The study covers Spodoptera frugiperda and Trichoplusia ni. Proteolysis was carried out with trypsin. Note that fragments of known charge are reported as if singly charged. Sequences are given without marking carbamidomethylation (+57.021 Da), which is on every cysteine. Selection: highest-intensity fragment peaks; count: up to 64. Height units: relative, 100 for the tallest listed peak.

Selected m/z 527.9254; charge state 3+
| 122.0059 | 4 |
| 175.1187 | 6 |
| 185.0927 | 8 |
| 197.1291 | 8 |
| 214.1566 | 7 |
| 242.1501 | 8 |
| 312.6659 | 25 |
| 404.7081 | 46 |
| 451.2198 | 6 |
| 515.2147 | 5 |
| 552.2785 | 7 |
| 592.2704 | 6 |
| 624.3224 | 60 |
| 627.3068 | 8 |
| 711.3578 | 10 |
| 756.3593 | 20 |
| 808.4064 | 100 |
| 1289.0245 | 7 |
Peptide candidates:
1) QLSSTAGEPSPSQHR, probability 0.90
Modified residues: none; Precursor error: +0.0 ppm; Share of listed intensity explained: 88%; From protein: Protein mahjong isoform X1 (LOC113492348, A0A7E5VBG2); Position in protein: 943-957; Organism: Trichoplusia ni; Measured neutral mass: 1580.754 Da; Stretches of unproven order: Q1-L2, S4-E8, P11-H14
Ions assigned:
| 122.0059 | 4 | unknown
| 175.1187 | 6 | y1+
| 185.0927 | 8 | PS internal
| 197.1291 | 8 | unknown
| 214.1566 | 7 | a2+
| 242.1501 | 8 | b2+
| 312.6659 | 25 | y5++
| 404.7081 | 46 | y7++
| 451.2198 | 6 | unknown
| 515.2147 | 5 | unknown
| 552.2785 | 7 | unknown
| 592.2704 | 6 | unknown
| 624.3224 | 60 | y5+
| 627.3068 | 8 | y12++
| 711.3578 | 10 | y6+
| 756.3593 | 20 | b8-H2O+
| 808.4064 | 100 | y7+
| 1289.0245 | 7 | unknown